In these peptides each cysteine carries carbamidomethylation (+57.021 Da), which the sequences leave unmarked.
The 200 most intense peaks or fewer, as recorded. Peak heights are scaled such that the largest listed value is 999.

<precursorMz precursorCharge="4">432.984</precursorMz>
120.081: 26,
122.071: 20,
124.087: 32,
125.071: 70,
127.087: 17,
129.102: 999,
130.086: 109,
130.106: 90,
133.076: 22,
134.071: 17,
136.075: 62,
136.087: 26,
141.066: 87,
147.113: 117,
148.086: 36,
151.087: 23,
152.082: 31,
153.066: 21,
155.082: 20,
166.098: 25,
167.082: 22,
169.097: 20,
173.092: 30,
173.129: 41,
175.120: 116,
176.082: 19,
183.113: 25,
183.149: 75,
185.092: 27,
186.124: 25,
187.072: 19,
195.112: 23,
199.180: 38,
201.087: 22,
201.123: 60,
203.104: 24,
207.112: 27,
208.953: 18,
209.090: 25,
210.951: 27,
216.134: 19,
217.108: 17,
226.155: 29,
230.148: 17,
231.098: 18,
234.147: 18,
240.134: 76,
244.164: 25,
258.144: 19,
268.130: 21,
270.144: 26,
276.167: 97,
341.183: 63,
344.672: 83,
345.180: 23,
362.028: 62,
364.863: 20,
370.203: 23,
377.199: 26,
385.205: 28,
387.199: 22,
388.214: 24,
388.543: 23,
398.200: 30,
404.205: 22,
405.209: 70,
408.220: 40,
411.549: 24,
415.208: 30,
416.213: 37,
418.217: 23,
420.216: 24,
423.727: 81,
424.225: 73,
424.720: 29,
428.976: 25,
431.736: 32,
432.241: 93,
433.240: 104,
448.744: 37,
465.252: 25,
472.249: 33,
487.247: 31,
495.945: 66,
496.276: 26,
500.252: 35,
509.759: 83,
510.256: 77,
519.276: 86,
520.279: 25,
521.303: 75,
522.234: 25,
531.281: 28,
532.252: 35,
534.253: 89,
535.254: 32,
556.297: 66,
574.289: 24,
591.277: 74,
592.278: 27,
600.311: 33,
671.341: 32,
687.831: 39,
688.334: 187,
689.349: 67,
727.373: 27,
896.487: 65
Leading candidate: ILKGQLHHNPGEETR 0.99
Explained intensity: 18%; Backbone bonds with an ion: 7 of 14; Protein match: Alkaline phosphatase, tissue-nonspecific isozyme (ALPL, P05186); Position in protein: 72-86; Species: Homo sapiens; Stretches of unproven order: I1-K3, G4-N9
Assigned peaks:
mz,ion
175.120,y1
199.180,a2
276.167,y2
344.672,y6^2
387.199,y3-H2O
405.209,y3
521.303,b9^2
534.253,y4
535.254,y4+i
591.277,y5
592.278,y5+i
687.831,y12^2
688.334,y6
727.373,b13^2

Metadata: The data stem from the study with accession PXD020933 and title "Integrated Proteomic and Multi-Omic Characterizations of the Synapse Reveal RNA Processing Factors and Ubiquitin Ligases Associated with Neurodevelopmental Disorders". The study covers Homo sapiens and Mus musculus. Conditions of this sample: strain: hiPSC-derived induced neurons; material: induced neurons; time: 3 weeks; extract: postsynaptic density fraction. Digested with trypsin. How were the spectra acquired? On Q Exactive, using HCD.